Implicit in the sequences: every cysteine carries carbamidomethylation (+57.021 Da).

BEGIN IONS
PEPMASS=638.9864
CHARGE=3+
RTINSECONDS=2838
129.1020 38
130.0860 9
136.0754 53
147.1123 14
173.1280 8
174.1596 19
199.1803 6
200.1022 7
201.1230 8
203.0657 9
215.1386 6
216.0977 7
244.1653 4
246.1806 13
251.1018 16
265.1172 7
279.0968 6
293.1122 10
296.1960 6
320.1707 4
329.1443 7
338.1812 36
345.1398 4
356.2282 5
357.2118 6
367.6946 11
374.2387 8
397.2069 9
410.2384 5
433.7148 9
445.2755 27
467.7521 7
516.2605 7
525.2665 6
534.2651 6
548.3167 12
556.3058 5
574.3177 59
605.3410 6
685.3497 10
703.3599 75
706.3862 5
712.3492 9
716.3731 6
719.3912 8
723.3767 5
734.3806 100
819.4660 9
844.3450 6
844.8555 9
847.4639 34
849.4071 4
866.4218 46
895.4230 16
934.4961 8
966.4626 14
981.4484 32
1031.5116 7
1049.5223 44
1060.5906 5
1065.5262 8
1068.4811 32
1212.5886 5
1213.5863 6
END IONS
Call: TVHPIGEISDYEEAQVK
Probability: 99%
Not ruled out: none found
PTMs: none; Formula: C84H131N21O30; Monoisotopic mass: 1913.9371 Da; Explained intensity: 85%; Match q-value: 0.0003; Protein: Malate dehydrogenase (MDH1-1, Q5AMP4); Taxon: Candida albicans
Fragment annotation: y1-H2O at 129.1020 | y1-NH3 at 130.0860 | immonium Y at 136.0754 | y1 at 147.1123 | a2 at 173.1280 | internal AQ at 200.1022 | b2 at 201.1230 | internal SD at 203.0657 | y2 at 246.1806 | internal DY-CO at 251.1018 | internal YE-CO at 265.1172 | internal DY at 279.0968 | internal YE at 293.1122 | b3-H2O at 320.1707 | internal EAQ at 329.1443 | b3 at 338.1812 | y3-H2O at 356.2282 | y3-NH3 at 357.2118 | b7++ at 367.6946 | y3 at 374.2387 | internal PIGE at 397.2069 | y7++ at 433.7148 | y4 at 445.2755 | b9++ at 467.7521 | b10-H2O++ at 516.2605 | b10++ at 525.2665 | b5 at 548.3167 | y5-H2O at 556.3058 | y5 at 574.3177 | b6 at 605.3410 | y6-H2O at 685.3497 | y6 at 703.3599 | a7 at 706.3862 | b7-H2O at 716.3731 | b7 at 734.3806 | a8 at 819.4660 | b8 at 847.4639 | y7 at 866.4218 | b9 at 934.4961 | y8 at 981.4484 | b10-H2O at 1031.5116 | b10 at 1049.5223 | y9 at 1068.4811 | b11 at 1212.5886 | b11 iso1 at 1213.5863

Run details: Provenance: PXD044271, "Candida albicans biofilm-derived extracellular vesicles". Sample species: Candida albicans. Biofilm EVs (20 µg protein) lysed in SDS with sonication, TCA precipitated, SP3 bead cleanup, DTT/IAA, Trypsin/Lys-C digestion; nanoLC (PepMap C18) coupled to Q Exactive, data-dependent MS/MS, Mascot search against Swiss-Prot Fungi. Sample details: strain: SC5314; material: biofilm-derived extracellular vesicles; medium: RPMI 1640 with HEPES; time: 48 h biofilm growth. Proteins were proteolysed with trypsin. The experiment used Q Exactive HF as its mass spectrometer.